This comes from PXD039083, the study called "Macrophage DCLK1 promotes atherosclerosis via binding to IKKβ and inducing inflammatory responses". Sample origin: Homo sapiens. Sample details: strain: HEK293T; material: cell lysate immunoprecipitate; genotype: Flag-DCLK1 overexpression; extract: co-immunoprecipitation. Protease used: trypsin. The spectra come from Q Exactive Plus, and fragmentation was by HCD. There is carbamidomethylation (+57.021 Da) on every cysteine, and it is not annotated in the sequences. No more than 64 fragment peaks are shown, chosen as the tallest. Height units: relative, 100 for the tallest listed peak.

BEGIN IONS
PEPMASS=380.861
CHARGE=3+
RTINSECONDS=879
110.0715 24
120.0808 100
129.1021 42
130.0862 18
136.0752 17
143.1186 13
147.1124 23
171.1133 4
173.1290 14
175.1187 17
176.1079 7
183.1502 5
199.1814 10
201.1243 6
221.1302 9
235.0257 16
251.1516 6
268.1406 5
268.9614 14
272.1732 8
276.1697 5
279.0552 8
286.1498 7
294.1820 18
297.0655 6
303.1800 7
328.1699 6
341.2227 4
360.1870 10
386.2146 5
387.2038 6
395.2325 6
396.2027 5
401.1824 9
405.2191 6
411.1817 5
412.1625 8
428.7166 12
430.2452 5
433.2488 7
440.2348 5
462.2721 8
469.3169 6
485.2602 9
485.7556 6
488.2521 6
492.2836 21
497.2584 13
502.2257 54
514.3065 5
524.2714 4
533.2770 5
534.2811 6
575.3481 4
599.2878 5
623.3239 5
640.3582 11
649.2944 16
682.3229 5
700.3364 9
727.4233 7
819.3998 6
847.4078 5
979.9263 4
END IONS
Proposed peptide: FTREDPTFK
Confidence: near certain, 99%
Formula: C52H77N13O16; Matched intensity: 49%; Source protein: Elongation factor G, mitochondrial (GFM1, Q96RP9); Residues: 473-481; Taxon: Homo sapiens; Observed mass: 1139.561 Da
Explained peaks:
m/z 120.0808: imm F
m/z 129.1021: y1-H2O
m/z 130.0862: y1-NH3
m/z 147.1124: y1
m/z 221.1302: a2
m/z 276.1697: y2-H2O
m/z 294.1820: y2
m/z 395.2325: y3
m/z 401.1824: RED internal
m/z 405.2191: b3
m/z 488.2521: y8-H2O++
m/z 492.2836: y4
m/z 497.2584: y8++
m/z 502.2257: TRED internal
m/z 649.2944: b5
m/z 819.3998: a7
m/z 847.4078: b7